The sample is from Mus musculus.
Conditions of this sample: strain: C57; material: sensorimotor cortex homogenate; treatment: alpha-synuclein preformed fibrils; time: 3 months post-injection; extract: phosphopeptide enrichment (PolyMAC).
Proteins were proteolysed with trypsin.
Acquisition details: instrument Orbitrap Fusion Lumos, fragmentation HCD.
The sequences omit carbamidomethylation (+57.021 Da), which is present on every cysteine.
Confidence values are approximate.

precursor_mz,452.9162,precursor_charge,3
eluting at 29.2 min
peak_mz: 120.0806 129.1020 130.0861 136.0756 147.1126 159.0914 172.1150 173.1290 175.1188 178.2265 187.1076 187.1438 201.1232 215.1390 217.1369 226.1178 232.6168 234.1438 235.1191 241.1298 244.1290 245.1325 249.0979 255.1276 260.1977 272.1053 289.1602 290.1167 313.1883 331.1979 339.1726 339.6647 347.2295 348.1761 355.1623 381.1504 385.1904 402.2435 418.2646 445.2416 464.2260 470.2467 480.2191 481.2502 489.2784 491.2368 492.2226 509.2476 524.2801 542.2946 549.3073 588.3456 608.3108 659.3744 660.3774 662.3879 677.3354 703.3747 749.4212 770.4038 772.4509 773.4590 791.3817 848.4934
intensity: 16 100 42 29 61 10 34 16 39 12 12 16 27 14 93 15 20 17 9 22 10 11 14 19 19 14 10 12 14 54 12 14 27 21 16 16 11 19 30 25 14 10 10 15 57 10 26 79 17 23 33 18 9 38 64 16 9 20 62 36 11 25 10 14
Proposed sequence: KDQHVSIMASLK 0.99
Elemental formula: C58H101N17O18S
Calculated mass: 1355.7231 Da
Matched intensity: 47%
Bonds covered: 9 of 11
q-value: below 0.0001
From protein: Microtubule-associated protein 6 (Map6, Q7TSJ2)
Location: 739-750
Residues whose order the peaks leave open: K1-D2, Q3-H4
Peak identities:
147.1126: y1
260.1977: y2
347.2295: y3
418.2646: y4
549.3073: y5
662.3879: y6
749.4212: y7
848.4934: y8
244.1290: b2
509.2476: b4
255.1276: b4(2+)
608.3108: b5
348.1761: b6(2+)
470.2467: b8(2+)
129.1020: y1-H2O
130.0861: y1-NH3
201.1232: y4-NH3(2+)
226.1178: b2-H2O
355.1623: b3-NH3
491.2368: b4-H2O
492.2226: b4-NH3
677.3354: b6-H2O
339.1726: b6-H2O(2+)
339.6647: b6-NH3(2+)
481.2502: a4
272.1053: int(MAS-H2O)
290.1167: int(MAS)
381.1504: int(DQH)
480.2191: int(DQHV)